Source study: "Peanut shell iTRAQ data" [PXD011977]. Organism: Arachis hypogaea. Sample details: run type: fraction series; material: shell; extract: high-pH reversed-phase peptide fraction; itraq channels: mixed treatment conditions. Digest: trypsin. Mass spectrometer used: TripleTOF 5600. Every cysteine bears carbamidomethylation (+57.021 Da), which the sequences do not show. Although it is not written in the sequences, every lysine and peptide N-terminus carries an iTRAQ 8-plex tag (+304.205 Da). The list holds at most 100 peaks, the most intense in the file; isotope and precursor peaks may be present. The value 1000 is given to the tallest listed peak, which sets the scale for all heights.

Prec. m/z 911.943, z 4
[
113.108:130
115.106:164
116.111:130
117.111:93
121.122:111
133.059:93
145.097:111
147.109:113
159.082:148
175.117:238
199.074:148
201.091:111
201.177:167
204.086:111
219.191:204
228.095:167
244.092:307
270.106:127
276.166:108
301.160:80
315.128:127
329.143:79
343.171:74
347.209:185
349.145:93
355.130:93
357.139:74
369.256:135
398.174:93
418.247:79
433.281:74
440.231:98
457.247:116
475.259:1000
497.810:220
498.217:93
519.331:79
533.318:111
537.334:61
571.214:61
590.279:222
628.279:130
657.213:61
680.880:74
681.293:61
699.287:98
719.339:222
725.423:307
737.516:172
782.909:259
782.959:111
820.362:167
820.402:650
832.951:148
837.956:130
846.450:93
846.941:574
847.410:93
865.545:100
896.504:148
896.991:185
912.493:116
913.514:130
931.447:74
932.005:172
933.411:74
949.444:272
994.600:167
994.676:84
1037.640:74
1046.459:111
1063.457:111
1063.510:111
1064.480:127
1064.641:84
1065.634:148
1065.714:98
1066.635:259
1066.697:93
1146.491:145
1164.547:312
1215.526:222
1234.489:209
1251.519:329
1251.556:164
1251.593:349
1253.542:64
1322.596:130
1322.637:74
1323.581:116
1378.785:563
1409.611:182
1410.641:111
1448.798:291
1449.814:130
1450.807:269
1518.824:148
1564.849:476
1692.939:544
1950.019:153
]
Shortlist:
* KQEAPSEANQVASSAESASTNETEDGAATR, probability 99%
Modifications: only the fixed ones
Calculated monoisotopic mass: 3643.7659 Da
Explained intensity: 37%
Bonds covered: 19 of 29
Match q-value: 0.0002
Protein match: SEC7 domain-containing protein (Ahy_B04g068880, A0A444ZAW5)
Taxon: Arachis hypogaea
Residues the ladder does not order: P5-E7, N9-Q10, V11-E16, S19-T20, N21-E22
What each peak is:
tag reporter: 113.108
tag reporter: 115.106
tag reporter: 116.111
tag reporter: 117.111
tag reporter: 121.122
y1: 175.117
internal-DGA: 244.092
y2: 276.166
internal-EAN: 315.128
internal-QEA: 329.143
y3: 347.209
b1++: 369.256
y4: 418.247
b2++: 433.281
y5-H2O: 457.247
y5: 475.259
b3++: 497.810
b4++: 533.318
y6: 590.279
b7-H2O++: 680.880
y7: 719.339
b8++: 725.423
b1: 737.516
y8: 820.362
b10-NH3++: 837.956
b10++: 846.450
b3: 994.600
y10: 1063.457
b4: 1065.634
y11-H2O: 1146.491
y12: 1251.556
y13: 1322.596
b7: 1378.785
y14: 1409.611